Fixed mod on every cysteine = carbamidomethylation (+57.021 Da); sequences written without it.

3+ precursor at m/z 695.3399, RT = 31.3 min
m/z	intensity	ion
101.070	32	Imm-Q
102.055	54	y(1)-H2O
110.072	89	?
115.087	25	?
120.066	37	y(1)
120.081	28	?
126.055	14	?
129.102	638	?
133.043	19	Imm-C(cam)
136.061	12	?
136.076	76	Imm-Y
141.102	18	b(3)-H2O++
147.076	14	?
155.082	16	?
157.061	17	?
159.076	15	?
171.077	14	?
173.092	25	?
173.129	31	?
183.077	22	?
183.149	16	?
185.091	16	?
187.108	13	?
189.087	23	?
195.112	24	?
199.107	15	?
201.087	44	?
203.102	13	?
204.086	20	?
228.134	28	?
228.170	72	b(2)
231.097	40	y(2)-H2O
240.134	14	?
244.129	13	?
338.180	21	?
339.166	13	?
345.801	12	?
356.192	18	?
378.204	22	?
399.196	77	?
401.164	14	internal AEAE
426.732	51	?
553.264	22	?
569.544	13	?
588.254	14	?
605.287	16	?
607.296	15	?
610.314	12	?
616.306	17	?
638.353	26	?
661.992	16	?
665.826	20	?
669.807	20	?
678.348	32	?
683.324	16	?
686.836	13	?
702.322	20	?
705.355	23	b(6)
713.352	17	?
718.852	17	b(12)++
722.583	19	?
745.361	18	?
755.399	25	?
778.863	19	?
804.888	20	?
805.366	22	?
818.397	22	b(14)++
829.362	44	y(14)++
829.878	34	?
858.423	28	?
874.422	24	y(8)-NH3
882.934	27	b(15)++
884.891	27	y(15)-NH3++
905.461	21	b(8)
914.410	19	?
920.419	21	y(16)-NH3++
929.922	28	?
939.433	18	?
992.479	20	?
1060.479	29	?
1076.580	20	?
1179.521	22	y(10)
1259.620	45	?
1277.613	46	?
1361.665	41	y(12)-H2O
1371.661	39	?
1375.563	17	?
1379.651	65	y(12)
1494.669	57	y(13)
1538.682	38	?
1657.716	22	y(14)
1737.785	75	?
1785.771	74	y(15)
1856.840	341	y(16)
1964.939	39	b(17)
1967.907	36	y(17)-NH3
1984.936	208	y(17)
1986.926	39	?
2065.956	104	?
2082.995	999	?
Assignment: VKAQYDSICQRSKAEAET
Conf.: 0.99
Bond coverage: 11 of 17 | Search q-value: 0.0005 | Taxon: Mus musculus | Neutral mass: 2082.998 Da | Order not shown by the fragments: S7-I8, C9-S12, K13-A14, A16-E17

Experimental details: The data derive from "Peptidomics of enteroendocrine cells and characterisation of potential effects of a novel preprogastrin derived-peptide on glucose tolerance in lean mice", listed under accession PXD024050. This one is from Mus musculus. The experiment did not involve protease digestion of the sample. Acquisition instrument: Q Exactive.